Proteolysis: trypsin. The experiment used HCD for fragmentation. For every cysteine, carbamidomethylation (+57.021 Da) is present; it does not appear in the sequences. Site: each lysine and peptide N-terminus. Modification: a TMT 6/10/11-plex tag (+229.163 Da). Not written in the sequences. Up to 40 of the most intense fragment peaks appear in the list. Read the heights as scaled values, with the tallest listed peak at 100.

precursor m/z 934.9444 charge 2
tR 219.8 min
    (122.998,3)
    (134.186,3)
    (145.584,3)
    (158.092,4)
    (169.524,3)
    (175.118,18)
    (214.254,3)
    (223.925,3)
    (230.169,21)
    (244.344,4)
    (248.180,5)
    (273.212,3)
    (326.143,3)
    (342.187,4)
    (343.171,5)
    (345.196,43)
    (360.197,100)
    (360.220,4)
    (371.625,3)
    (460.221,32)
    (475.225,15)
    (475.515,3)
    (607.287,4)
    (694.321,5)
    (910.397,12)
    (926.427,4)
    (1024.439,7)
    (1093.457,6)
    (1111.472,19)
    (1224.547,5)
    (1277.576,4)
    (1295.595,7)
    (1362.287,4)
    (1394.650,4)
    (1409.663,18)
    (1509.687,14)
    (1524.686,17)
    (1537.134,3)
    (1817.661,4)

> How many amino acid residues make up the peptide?
The peptide has 15 residues.

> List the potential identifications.
1. DDFSSENSIAVDQGR | 99%

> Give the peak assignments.
158.092 is y1-17, 175.118 is y1, 230.169 is cleaved tag, 342.187 is y3-18, 343.171 is y3-17, 345.196 is b1, 360.197 is y3, 460.221 is b2, 475.225 is y4, 607.287 is b3, 694.321 is b4, 910.397 is b6, 926.427 is precursor-17^2, 1024.439 is b7, 1093.457 is b8-18, 1111.472 is b8, 1224.547 is b9, 1277.576 is b10-18, 1295.595 is b10, 1394.650 is b11, 1409.663 is y13, 1509.687 is b12, 1524.686 is y14